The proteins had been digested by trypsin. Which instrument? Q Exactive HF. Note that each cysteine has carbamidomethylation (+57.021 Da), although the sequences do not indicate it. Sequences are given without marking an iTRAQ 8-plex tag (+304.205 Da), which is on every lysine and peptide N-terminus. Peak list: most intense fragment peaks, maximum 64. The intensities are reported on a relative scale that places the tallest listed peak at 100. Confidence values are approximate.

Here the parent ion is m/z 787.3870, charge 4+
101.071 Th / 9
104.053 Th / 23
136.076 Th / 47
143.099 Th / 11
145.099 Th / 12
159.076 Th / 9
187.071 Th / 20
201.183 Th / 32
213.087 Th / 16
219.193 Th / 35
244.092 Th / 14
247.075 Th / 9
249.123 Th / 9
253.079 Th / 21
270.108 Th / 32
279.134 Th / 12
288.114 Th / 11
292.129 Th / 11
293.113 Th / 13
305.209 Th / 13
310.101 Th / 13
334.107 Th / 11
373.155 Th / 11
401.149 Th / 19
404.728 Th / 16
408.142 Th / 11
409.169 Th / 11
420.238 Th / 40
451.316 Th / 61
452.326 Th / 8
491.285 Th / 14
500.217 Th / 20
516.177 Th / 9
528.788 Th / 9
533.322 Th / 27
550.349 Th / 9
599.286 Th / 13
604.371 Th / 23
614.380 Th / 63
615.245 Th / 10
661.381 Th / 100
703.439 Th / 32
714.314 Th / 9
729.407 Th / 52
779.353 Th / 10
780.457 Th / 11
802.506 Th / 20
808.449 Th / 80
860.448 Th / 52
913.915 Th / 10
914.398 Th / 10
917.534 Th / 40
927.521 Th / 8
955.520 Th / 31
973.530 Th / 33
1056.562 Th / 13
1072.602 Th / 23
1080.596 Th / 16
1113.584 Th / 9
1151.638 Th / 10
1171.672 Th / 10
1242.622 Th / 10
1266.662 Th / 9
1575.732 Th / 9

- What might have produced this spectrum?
  DLQFFTGESMDPDGMVVLMDYK
Chance of being right: 99%

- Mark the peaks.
  b3	661.381
b4	808.449
y2	614.380
y1	451.316
y4	860.448
y3	729.407
immonium Y	136.076
b1	420.238
y5	973.530
int(PDG)	270.108
b5	955.520
b2	533.322
immonium M	104.053
y6	1072.602
int(PDGMV)	500.217
int(GE)	187.071
int(PDGM)	401.149
int(DP)	213.087
b6	1056.562
int(PDGMVV)	599.286
a4	780.457
int(SMD)	334.107
y7	1171.672
b8	1242.622
b7	1113.584
int(TG)	159.076
int(FT)	249.123
int(MD)	247.075
immonium Q	101.071
b11	1575.732
a5	927.521

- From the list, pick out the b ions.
  b1, b2, b3, b4, b5, b6, b7, b8 and b11.

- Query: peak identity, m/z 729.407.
  At m/z 729.407: y3, corresponding to the last 3 residues (DYK), charge 1+.

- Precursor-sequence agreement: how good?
  The expected m/z is 787.3891, making the error -2.6 ppm.

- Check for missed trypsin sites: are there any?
  It has none.